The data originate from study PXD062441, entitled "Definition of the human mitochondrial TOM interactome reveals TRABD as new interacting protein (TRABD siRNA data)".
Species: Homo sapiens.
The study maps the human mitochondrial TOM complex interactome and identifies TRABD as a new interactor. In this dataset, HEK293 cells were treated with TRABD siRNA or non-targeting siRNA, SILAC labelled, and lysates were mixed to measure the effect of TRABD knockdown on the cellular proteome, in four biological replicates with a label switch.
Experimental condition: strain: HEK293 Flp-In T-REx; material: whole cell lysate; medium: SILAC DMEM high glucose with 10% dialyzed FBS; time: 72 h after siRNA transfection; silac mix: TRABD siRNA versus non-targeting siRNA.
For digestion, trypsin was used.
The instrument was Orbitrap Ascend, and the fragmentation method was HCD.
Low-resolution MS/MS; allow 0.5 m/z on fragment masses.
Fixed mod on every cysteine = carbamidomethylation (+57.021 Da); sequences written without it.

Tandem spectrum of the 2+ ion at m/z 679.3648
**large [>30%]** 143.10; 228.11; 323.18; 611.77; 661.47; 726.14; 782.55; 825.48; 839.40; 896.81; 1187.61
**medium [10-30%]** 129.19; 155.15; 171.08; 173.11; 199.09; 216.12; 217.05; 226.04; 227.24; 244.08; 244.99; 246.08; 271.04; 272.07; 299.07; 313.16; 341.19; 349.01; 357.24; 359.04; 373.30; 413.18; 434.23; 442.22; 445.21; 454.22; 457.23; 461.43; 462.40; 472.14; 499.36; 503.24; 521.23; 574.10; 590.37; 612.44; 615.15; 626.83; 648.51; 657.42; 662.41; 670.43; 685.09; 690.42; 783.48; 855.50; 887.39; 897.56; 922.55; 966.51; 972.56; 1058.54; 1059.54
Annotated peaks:
* 155.15 = y1 +K(+8)
* 226.04 = y2 +A
* 323.18 = y3 +P
* 825.48 = y7
* 413.18 = y7^2+
* 972.56 = y8 +F
* 1059.54 = y9 +S
* 1187.61 = y11 +GA
* 171.08 = b2 +AV
* 228.11 = b3 +G
* 299.07 = b4 +A
* 434.23 = y4-18
* 143.10 = a2
* 670.43 = p-18^2+
Match: AVGASFPLYEPAK(+8)
Confidence: 99%
Next best: none found
Modifications: a heavy SILAC label on K13; Monoisotopic mass: 1356.7169 Da; Precursor error: -1.4 ppm; Bond coverage: 8 of 12; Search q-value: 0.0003; From protein: Proliferation marker protein Ki-67 (MKI67, P46013); Residues: 332-344; Species: Homo sapiens